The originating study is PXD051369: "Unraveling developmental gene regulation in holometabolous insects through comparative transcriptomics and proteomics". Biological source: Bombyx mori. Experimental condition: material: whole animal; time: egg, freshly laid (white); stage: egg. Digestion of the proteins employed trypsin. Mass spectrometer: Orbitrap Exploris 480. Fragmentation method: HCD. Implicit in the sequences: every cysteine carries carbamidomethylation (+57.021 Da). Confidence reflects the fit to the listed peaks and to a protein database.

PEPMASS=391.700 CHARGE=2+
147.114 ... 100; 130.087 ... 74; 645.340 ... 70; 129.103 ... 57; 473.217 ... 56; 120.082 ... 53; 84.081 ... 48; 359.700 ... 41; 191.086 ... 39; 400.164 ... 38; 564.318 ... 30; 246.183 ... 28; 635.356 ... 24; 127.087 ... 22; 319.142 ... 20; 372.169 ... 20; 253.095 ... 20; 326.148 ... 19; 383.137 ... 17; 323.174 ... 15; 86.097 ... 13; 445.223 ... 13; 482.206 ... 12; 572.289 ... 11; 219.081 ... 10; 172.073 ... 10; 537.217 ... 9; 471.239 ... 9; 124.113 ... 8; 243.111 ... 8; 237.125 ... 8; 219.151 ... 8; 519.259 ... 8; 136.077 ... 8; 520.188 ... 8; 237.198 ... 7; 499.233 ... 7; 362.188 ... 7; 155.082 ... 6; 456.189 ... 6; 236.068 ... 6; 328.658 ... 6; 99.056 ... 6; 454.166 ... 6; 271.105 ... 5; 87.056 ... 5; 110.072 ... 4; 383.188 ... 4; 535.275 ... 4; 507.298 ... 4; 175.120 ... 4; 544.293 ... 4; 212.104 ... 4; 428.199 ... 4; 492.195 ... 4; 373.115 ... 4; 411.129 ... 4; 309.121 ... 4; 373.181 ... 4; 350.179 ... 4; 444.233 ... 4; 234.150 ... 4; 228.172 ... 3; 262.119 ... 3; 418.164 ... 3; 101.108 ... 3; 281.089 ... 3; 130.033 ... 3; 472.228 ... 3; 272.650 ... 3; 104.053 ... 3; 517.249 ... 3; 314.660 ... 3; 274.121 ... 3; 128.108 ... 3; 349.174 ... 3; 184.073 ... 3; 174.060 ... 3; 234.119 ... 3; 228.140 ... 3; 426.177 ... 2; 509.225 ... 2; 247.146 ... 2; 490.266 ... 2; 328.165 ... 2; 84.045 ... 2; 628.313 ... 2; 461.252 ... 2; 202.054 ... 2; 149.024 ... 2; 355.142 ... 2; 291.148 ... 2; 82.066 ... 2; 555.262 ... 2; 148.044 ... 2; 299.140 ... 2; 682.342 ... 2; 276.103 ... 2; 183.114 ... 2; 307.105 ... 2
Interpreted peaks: 147.114: y1 +K | 246.183: y2 +V | 507.298: y4 +NF | 564.318: y5 +G | 635.356: y6 +A | 219.081: b2 +M[Oxidation]A | 276.103: b3 +G | 537.217: b5 +NF | 129.103: y1-H2O | 130.087: y1-NH3 | 228.172: y2-H2O | 490.266: y4-NH3 | 155.082: b2-CH4SO | 212.104: b3-CH4SO | 326.148: b4-CH4SO | 473.217: b5-CH4SO | 520.188: b5-NH3 | 572.289: b6-CH4SO | 191.086: a2 | 509.225: a5 | 359.700: precursor-CH4SO 2+ | 383.188: precursor-NH3 2+ | 243.111: internal AGN | 319.142: internal GNF | 84.081: imm(K-NH3) | 87.056: imm(N) | 101.108: imm(K) | 104.053: imm(M) | 120.082: imm(F)
Peptide call: M[Oxidation]AGNFVK
Match probability: 98%
Modified residues: oxidation on M1; Calculated mass: 781.3793 Da; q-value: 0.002; Observed mass: 781.385 Da; Specificity: one end was not made by the enzyme; Stretches of unproven order: N4-F5